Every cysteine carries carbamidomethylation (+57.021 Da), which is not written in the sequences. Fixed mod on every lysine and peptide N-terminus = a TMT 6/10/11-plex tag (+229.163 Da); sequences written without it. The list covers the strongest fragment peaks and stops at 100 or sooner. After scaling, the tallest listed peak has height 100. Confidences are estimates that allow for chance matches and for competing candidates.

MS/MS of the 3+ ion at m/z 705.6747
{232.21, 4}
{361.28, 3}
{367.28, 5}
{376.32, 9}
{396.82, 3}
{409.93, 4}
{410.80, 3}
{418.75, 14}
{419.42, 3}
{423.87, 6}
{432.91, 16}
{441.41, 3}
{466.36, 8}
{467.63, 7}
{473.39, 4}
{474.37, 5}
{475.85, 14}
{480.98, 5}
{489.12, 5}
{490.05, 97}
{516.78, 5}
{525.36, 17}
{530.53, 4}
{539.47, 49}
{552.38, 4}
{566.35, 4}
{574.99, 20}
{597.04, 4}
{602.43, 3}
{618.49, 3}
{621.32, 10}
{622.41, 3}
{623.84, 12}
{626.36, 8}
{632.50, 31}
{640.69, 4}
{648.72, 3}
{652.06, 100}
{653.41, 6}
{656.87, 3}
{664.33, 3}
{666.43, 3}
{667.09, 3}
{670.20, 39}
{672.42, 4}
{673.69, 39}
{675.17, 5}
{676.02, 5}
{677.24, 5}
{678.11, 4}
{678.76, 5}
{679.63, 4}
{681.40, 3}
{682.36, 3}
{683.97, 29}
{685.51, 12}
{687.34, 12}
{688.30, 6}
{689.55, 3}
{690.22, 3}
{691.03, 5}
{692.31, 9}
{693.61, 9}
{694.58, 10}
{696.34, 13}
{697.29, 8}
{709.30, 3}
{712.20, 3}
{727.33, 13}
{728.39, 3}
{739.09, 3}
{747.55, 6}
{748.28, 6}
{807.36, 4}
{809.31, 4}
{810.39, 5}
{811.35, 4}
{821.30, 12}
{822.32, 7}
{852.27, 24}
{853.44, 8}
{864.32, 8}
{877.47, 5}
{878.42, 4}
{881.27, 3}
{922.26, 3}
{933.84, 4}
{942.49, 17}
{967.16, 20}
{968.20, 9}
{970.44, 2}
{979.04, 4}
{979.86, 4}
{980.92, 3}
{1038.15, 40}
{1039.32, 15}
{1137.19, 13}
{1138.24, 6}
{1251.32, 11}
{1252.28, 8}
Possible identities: {"HVCTHNVADCAFLEGR": "firm"}
Monoisotopic mass: 2113.9989 Da | Error: +1.6 ppm | Matched intensity: 45% | Bond coverage: 10 of 15 | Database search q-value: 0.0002 | Protein match: Plexin-A1 (PLXNA1, Q9UIW2) | Residues: 684-699 | Taxon: Homo sapiens | Residues the ladder does not order: H1-T4, L13-E14, G15-R16
Matched peaks: b5++ (432.91), b6++ (490.05), b7++ (539.47), b8++ (574.99), y5 (621.32), y5 M+1 (622.41), y11++ (626.36), b9++ (632.50), y6 (692.31), y12++ (694.58), b10++ (712.20), b4 (727.33), b4 M+1 (728.39), b12++ (821.30), y7 (852.27), y7 M+1 (853.44), b5 (864.32), b14++ (942.49), y8 (967.16), y8 M+1 (968.20), y9 (1038.15), y9 M+1 (1039.32), y10 (1137.19), y10 M+1 (1138.24), y11 (1251.32), y11 M+1 (1252.28)

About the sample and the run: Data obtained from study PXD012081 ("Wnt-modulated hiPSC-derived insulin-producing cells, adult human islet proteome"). Source species: Homo sapiens. Digestion protease: trypsin. Fragment spectra were generated by CID and measured on Orbitrap Fusion. Fragments were measured at unit resolution, so match them within 0.5 m/z.